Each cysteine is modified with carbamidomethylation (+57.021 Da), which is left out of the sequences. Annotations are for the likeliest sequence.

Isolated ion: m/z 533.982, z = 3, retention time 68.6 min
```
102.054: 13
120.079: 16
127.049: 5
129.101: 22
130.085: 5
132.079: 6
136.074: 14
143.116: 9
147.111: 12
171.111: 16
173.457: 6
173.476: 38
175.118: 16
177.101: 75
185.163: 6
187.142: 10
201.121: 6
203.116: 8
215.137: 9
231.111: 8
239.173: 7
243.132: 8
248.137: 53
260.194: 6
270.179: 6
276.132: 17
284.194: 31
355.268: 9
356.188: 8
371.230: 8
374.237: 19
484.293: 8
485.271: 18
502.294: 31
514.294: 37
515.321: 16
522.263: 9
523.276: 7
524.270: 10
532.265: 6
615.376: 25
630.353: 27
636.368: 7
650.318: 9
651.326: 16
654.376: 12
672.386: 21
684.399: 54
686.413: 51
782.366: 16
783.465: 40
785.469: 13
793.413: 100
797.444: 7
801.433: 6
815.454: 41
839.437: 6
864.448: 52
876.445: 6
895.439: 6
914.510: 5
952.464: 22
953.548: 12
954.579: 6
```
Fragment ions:
102.054: imm. E
129.101: y(1)-H2O
130.085: y(1)-NH3
147.111: y(1)
260.194: y(2)
356.188: int(LQN)
374.237: y(3)
485.271: y(4)-NH3
502.294: y(4)
615.376: y(5)
654.376: b(6)-H2O
672.386: b(6)
686.413: y(6)
785.469: b(7)
797.444: y(7)-H2O
815.454: y(7)
914.510: b(8)
Sequence: IKELSTLEALQNLK
Est. probability: 0.99
PTMs: none
Theoretical neutral mass: 1598.9243 Da
Share of listed intensity explained: 26%
Bonds covered: 8 of 13
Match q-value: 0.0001
Protein match: Acidic leucine-rich nuclear phosphoprotein 32 family member (ROHU_020723, A0A498N3E4)
Location: 100-113
Organism: Labeo rohita
Measured neutral mass: 1598.924 Da

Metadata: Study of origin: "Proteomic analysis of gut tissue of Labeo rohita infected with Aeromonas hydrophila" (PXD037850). Derived from Labeo rohita. Conditions of this sample: material: intestine tissue; treatment: vehicle (PBS injection); time: 48 hours post infection. The protease used was trypsin. Precursors were fragmented using HCD; instrument: Orbitrap Fusion.